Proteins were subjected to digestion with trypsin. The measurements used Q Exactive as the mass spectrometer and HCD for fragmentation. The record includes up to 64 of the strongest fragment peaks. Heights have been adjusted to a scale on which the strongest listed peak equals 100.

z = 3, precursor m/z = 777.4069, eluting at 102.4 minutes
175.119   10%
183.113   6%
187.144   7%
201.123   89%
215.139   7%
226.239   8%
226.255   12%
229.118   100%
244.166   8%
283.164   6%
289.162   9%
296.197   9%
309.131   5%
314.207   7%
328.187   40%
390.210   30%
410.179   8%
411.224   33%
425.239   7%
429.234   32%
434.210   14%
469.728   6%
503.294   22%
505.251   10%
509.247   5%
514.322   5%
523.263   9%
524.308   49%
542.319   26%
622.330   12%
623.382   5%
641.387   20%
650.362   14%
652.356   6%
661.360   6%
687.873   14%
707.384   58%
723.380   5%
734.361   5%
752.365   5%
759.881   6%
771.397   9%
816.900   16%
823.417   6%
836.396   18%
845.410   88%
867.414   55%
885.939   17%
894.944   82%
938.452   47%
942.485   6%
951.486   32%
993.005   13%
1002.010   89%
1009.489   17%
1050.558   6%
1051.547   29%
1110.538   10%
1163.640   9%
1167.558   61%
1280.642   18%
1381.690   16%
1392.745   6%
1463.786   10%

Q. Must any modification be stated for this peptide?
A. Yes. Present: carbamidomethylation on C17.

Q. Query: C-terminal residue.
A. Arginine (R).

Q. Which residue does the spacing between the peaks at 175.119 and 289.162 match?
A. Between the peaks lies a gap of 114.043, matching asparagine (N), for which the residue mass is 114.043.

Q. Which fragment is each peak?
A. y1 +R at 175.119, y2 +N at 289.162, y3 +T at 390.210, y4 +I at 503.294, y5 +F at 650.362, y6 +G at 707.384, y7 +C(+57.02) at 867.414, y7 2+ at 434.210, y8 +A at 938.452, y8 2+ at 469.728, y9 +A at 1009.489, y9 2+ at 505.251, y10 +T at 1110.538, y11 +G at 1167.558, y12 +I at 1280.642, y13 +T at 1381.690, y14 2+ +H at 759.881, y16 2+ +GG at 816.900, y17 2+ +G at 845.410, y18 2+ +V at 894.944, y19 2+ +L at 951.486, y20 2+ +T at 1002.010, y21 2+ +V at 1051.547, b2 +DL at 229.118, b3 +V at 328.187, b4 +T at 429.234, b5 +L at 542.319, b6 +V at 641.387, b11 at 1050.558, b12 +I at 1163.640, b14 2+ +GT at 661.360, b15 +A at 1392.745, b16 +A at 1463.786, y18-H2O 2+ at 885.939, y19-H2O 2+ at 942.485, y20-H2O 2+ at 993.005, b4-H2O at 411.224, b5-H2O at 524.308, b6-H2O at 623.382, b14-H2O 2+ at 652.356, b15-H2O 2+ at 687.873, a2 at 201.123, a5 at 514.322, parent-H2O 3+ at 771.397, internal-TL-CO at 187.144, internal-TL at 215.139, internal-LVT-H2O at 296.197, internal-GGGH at 309.131, internal-LVT at 314.207

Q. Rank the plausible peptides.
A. DLVTLVGGGHTIGTAAC(+57.02)GFITNR
Confidence: 99%

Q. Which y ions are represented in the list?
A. y1, y2, y3, y4, y5, y6, y7, y8, y9, y10, y11, y12, y13, y14, y16, y17, y18, y19, y20 and y21.